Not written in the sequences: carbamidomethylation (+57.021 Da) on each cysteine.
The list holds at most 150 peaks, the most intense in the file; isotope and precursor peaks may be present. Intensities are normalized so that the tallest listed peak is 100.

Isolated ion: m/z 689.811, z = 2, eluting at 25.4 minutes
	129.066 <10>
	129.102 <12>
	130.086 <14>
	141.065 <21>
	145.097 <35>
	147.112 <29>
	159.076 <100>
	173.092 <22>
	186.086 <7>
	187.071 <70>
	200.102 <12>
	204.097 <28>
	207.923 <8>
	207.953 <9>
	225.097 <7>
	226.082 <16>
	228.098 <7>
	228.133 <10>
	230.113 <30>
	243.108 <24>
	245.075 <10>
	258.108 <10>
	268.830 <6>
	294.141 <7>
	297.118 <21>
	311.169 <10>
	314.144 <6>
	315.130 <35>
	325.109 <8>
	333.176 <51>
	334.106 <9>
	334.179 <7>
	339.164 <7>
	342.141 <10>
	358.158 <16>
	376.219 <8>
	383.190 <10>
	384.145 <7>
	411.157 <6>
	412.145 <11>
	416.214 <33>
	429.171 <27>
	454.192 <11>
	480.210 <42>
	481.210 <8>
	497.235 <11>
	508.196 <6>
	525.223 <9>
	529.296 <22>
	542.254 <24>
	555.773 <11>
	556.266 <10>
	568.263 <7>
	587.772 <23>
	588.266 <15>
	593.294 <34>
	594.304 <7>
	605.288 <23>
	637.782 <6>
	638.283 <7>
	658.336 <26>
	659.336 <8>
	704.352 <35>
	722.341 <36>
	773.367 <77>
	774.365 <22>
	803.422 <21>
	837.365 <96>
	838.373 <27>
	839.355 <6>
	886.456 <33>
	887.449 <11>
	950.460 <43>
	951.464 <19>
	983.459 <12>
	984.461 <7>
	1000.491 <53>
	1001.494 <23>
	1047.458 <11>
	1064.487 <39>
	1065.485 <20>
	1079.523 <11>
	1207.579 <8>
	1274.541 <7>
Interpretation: DAQNLDELM[Oxidation]GEK
Assignment confidence: almost certain
Chemical formula: C55H91N15O24S; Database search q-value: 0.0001; Neutral mass: 1377.607 Da
Assignments: 129.102 = y1-H2O+ | 130.086 = y1-NH3+ | 147.112 = y1+ | 159.076 = a2+ | 187.071 = b2+ | 200.102 = internal AQ | 228.133 = internal NL | 243.108 = internal QN | 245.075 = internal DE | 297.118 = b3-H2O+ | 314.144 = internal AQN | 315.130 = b3+ | 333.176 = y3+ | 334.106 = internal M[Oxidation]GE | 334.179 = y3+ isotope | 358.158 = internal LDE | 411.157 = b4-H2O+ | 412.145 = b4-NH3+ | 416.214 = y4-CH4SO+ | 429.171 = b4+ | 480.210 = y4+ | 481.210 = y4+ isotope | 529.296 = y5-CH4SO+ | 542.254 = b5+ | 587.772 = y10-H2O++ | 588.266 = y10-NH3++ | 593.294 = y5+ | 658.336 = y6-CH4SO+ | 659.336 = y6-CH4SO+ isotope | 722.341 = y6+ | 773.367 = y7-CH4SO+ | 774.365 = y7-CH4SO+ isotope | 837.365 = y7+ | 838.373 = y7+ isotope | 886.456 = y8-CH4SO+ | 1000.491 = y9-CH4SO+ | 1001.494 = y9-CH4SO+ isotope | 1047.458 = y9-NH3+ | 1064.487 = y9+ | 1065.485 = y9+ isotope

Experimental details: Peptides were produced with trypsin as the protease. Fragment spectra were generated by HCD and measured on Q Exactive.